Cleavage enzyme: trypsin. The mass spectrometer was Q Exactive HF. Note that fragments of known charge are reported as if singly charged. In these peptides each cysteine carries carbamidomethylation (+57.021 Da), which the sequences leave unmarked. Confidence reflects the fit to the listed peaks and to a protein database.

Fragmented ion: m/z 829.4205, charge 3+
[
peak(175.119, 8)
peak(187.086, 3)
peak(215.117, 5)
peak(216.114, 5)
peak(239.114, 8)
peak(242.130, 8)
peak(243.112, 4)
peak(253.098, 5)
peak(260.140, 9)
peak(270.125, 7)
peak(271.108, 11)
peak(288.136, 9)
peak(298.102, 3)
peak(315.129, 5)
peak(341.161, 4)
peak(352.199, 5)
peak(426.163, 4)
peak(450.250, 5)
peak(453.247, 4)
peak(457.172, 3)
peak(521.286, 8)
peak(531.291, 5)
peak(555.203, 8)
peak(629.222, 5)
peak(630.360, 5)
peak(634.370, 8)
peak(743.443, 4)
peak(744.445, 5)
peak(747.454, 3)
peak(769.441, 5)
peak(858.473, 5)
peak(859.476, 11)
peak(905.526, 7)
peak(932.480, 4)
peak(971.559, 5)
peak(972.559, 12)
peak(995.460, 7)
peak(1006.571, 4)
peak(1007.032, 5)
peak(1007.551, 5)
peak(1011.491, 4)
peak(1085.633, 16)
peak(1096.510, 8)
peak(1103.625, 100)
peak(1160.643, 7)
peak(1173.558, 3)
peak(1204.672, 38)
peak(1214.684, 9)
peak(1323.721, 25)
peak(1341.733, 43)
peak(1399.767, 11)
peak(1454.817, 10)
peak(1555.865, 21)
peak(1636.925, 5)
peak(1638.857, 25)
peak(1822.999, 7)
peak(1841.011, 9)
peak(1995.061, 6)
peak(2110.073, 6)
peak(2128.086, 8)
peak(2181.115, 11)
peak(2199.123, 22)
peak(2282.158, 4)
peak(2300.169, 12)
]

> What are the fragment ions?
{"175.119": "y(1)", "239.114": "int(HT)", "260.140": "a(2)", "270.125": "b(2)-H2O", "288.136": "b(2)", "341.161": "b(3)-H2O", "352.199": "int(TLH)", "450.250": "y(3)", "453.247": "int(TLHT)", "521.286": "y(4)", "634.370": "y(5)", "747.454": "y(6)", "905.526": "y(8)", "1006.571": "y(9)", "1007.032": "y(18)^2", "1103.625": "y(10)", "1204.672": "y(11)", "1323.721": "y(12)-H2O", "1341.733": "y(12)", "1454.817": "y(13)", "1555.865": "y(14)", "1636.925": "y(15)-H2O", "1822.999": "y(16)-H2O", "1841.011": "y(16)", "1995.061": "y(18)-H2O", "2110.073": "y(19)-H2O", "2128.086": "y(19)", "2181.115": "y(20)-H2O", "2199.123": "y(20)", "2282.158": "y(21)-H2O", "2300.169": "y(21)"}

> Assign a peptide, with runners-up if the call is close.
WTADGDWVTLHTPTGTLLAFQR (0.99)

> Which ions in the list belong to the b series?
b2.

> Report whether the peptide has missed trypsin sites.
None present.

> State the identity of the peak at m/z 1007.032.
The annotation at m/z 1007.032 is y(18)^2, which stands for the last 18 residues (GDWVTLHTPTGTLLAFQR), charge 2+.